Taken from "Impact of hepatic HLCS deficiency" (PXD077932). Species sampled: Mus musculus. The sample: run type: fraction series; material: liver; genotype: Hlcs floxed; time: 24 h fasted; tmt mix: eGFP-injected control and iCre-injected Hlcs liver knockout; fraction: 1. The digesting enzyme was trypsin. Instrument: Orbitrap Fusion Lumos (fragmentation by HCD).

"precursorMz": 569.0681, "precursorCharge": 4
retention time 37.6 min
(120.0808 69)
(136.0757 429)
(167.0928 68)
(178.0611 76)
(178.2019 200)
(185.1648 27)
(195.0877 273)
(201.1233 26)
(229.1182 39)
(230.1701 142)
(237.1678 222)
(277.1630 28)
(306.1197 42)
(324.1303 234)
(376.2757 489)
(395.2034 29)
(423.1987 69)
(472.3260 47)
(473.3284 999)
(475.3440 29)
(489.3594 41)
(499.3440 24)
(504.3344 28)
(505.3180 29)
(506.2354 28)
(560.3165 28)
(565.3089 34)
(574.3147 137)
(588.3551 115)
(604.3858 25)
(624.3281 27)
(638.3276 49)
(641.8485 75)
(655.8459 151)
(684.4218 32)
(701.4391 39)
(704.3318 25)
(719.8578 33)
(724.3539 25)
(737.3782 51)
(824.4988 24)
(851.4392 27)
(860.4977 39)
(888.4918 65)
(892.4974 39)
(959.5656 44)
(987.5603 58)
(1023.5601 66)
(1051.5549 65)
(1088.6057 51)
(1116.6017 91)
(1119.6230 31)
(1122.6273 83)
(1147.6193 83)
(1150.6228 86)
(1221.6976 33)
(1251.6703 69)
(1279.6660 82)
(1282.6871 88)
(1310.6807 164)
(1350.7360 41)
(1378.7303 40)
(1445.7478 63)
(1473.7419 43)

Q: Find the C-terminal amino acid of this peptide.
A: K, lysine.

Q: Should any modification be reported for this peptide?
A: Yes: a TMT 6/10/11-plex tag on K18.

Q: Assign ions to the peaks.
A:
376.2757  y1
473.3284  y2
237.1678  y2++
588.3551  y3
701.4391  y4
195.0877  b2
324.1303  b3
423.1987  b4
892.4974  b8
1147.6193  b11
574.3147  b11++
1310.6807  b12
655.8459  b12++
1473.7419  b13
737.3782  b13++
306.1197  b3-H2O
506.2354  b5-H2O
565.3089  b11-H2O++
167.0928  a2
395.2034  a4
1119.6230  a11
1282.6871  a12
1445.7478  a13
201.1233  internal VT
229.1182  internal EV
136.0757  Imm-Y
230.1701  whole tag

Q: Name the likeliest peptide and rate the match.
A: GHEVTVLRPSAYYVLDPK[+229.1629]
How sure: 0.99